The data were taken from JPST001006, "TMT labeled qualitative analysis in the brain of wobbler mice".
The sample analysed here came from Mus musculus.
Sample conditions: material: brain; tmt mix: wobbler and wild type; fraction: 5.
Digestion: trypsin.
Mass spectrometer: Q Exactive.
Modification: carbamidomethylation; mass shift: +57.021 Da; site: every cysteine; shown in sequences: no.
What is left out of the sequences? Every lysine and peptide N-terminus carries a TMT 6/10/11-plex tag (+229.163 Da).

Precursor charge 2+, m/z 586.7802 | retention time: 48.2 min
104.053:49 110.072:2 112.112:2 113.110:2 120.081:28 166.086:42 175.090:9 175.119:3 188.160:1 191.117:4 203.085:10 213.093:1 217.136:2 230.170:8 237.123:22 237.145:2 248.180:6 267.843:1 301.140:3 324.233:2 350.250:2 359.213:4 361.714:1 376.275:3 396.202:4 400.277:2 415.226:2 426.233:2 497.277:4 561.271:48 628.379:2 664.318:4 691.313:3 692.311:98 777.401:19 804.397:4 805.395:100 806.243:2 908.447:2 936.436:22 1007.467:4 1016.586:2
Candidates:
  ESDMIMAF (0.99)
Modified residues: only the fixed ones; Calculated monoisotopic mass: 1171.5456 Da; Organism: Mus musculus; Measured neutral mass: 1171.546 Da
Interpreted peaks:
immonium M	104.05
immonium F	120.08
y1	166.09
int(MA-CO)	175.09
int(MA)	203.09
cleaved tag	230.17
y2	237.12
b1	359.21
b3	561.27
a4	664.32
b4	692.31
a5	777.40
b5	805.40
b6	936.44
b7	1007.47